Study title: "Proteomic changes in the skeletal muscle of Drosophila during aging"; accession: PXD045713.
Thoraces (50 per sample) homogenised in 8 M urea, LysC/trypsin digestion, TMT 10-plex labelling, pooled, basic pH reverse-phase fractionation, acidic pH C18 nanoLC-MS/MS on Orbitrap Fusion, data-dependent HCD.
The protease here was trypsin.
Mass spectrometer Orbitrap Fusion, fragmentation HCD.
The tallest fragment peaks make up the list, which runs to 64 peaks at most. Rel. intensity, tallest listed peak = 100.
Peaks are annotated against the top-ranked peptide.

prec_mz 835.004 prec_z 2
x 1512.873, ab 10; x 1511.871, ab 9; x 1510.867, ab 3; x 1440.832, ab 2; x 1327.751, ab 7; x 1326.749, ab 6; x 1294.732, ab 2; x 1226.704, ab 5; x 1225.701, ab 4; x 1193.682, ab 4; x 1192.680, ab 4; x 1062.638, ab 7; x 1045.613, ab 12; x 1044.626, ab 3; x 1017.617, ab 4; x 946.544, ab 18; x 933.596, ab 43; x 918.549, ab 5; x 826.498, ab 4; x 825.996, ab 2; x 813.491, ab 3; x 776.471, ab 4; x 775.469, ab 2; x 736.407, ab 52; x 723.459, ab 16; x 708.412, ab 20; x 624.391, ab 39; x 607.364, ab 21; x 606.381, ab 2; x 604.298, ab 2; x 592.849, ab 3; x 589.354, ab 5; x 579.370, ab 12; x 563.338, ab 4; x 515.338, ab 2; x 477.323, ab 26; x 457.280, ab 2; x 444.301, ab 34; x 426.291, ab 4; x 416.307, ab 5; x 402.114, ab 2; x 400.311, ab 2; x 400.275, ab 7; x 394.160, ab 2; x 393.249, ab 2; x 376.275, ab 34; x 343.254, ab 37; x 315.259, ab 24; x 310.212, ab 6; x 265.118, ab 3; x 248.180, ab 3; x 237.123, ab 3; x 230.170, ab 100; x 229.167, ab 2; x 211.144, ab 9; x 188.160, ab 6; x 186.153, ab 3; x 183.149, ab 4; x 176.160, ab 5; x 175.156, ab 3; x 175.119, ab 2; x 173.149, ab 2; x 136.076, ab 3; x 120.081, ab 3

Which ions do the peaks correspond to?
tag ion 230.17
b_4 736.41
y_6 933.60
y_3 624.39
b_1 343.25
y_1 376.28
b_2 444.30
y_2 477.32
a_1 315.26
b_3 607.36
a_4 708.41
b_6 946.54
y_4 723.46
a_3 579.37
b_7 1045.61
int PL 211.14
y_9 isotope 1327.75
y_7 1062.64
int PLV 310.21
y_9 1326.75
a_6 918.55
a_2 416.31
b_3-H2O 589.35
y_8 isotope 1226.70
int PL-CO 183.15
y_8 1225.70
b_2-H2O 426.29
b_8 isotope 1193.68
a_7 1017.62
b_8 1192.68
int TY-CO 237.12
imm. F 120.08
int TY 265.12
y_7-H2O 1044.63
imm. Y 136.08
int PLVF 457.28
int TYE 394.16
prec-H2O 2+ 826.00
y_3-H2O 606.38

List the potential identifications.
#1 (tmt)-LTYEPLVFTK(tmt) 0.99

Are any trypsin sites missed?
Missed sites: 0.

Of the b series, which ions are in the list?
b1, b2, b3, b4, b6, b7 and b8.